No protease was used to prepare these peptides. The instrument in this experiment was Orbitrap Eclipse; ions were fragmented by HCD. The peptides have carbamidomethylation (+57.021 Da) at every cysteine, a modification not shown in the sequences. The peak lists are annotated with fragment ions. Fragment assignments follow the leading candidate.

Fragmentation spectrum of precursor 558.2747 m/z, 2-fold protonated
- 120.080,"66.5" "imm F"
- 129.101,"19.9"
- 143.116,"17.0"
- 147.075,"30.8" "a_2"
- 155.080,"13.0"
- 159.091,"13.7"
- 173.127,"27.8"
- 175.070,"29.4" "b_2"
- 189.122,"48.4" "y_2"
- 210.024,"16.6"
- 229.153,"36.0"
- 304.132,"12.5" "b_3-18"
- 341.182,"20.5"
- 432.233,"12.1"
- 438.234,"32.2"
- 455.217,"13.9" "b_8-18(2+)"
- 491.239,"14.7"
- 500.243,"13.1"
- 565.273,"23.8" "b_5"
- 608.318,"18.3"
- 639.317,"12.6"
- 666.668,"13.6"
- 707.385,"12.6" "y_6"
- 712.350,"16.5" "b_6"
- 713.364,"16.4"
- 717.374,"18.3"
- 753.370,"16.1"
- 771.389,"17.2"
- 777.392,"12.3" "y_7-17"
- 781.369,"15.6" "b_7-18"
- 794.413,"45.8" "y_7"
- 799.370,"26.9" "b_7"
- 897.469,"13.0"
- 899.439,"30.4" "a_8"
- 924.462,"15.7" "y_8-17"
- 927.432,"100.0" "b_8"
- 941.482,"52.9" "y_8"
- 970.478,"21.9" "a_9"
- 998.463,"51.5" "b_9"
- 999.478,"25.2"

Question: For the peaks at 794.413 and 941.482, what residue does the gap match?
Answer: The difference is 147.069, which corresponds to phenylalanine (F), residue mass 147.068.

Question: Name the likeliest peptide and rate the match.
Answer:
1. SSFSRFSQAV (prob. 99%)

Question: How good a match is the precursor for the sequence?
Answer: Compared with the calculated m/z (558.2776), the error amounts to -5.3 ppm.